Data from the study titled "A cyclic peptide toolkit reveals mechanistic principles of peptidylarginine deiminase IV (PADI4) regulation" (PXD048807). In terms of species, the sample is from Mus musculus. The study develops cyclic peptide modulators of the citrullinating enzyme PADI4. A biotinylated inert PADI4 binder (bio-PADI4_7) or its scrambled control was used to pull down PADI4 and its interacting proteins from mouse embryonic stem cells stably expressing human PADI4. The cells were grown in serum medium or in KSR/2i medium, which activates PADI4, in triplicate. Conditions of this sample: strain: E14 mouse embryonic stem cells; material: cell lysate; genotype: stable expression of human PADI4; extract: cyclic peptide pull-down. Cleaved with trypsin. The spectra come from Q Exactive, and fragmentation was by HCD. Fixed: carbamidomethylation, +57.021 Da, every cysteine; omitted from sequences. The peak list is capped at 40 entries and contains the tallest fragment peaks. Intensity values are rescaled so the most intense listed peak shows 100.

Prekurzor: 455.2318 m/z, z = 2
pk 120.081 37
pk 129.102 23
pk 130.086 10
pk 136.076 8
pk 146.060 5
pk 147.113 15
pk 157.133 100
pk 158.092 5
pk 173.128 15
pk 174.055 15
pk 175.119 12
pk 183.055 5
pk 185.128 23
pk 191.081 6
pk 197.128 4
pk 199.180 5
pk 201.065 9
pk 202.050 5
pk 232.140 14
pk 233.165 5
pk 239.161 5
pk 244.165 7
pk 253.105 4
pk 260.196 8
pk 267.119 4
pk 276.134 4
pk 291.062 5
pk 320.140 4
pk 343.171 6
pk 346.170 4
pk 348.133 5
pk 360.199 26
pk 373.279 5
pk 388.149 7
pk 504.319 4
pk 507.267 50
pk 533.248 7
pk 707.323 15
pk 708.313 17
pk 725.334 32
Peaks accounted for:
120.081  immonium F
157.133  a2
158.092  y1-NH3
175.119  y1
185.128  b2
232.140  y2
276.134  internal FQ
343.171  y3-NH3
360.199  y3
507.267  y4
708.313  y5-NH3
725.334  y5
Sequence: ALW(+31.99)FQGR
ID confidence: probable, 90%
Modified residues: dioxidation on W3; Calculated mass: 908.4505 Da; Mass error: -1.5 ppm; Matched intensity: 61%; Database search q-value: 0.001; Stretches of unproven order: A1-L2